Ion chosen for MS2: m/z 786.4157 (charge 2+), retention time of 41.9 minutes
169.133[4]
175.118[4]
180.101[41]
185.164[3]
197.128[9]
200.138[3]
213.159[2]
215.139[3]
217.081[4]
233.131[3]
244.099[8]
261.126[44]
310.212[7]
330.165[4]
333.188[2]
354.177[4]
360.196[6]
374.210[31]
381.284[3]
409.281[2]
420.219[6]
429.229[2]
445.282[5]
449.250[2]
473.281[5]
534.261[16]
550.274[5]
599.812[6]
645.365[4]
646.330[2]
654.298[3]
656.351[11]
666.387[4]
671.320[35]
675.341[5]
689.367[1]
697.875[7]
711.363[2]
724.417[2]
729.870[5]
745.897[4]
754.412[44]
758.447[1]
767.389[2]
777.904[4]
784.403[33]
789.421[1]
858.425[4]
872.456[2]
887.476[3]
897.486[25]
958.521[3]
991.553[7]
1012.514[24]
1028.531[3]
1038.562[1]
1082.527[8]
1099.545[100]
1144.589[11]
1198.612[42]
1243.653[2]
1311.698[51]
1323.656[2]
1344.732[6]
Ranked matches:
1. LM[Oxidation]LVSDILHNSSAR (moderate)
2. LM[Oxidation]LVSDIIHNSSAR (very low)
The I/L forms fit the peaks equally well.
Measured neutral mass: 1570.817 Da
Marked peaks for the first candidate:
y1	175.118
internal LV-CO	185.164
b2-CH4SO	197.128
internal LV	213.159
a2	233.131
b2	261.126
b3-CH4SO	310.212
y3	333.188
internal M[Oxidation]LV	360.196
b3	374.210
b4-CH4SO	409.281
y4	420.219
a4	445.282
y8^2+	449.250
b4	473.281
y5	534.261
y10^2+	550.274
y11^2+	599.812
y6-NH3	654.298
y12^2+	656.351
y6	671.320
b6	675.341
y13-CH4SO^2+	697.875
b7-CH4SO	724.417
y13^2+	729.870
precursor-CH4SO^2+	754.412
precursor-NH3^2+	777.904
y7	784.403
y8	897.486
y9	1012.514
b9	1038.562
y10-NH3	1082.527
y10	1099.545
y11	1198.612
y12	1311.698
Likely interfering peptide: TDLVGEAELGSVVQR (2+), giving b2 217.081, b3 330.165, y6 645.365, y7 758.447, y11 1144.589, y12 1243.653

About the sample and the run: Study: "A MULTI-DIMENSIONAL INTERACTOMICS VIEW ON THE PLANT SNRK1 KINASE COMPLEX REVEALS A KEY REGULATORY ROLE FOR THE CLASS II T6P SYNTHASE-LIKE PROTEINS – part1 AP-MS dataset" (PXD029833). Sample organism: Arabidopsis thaliana. The peptides come from proteins digested with trypsin.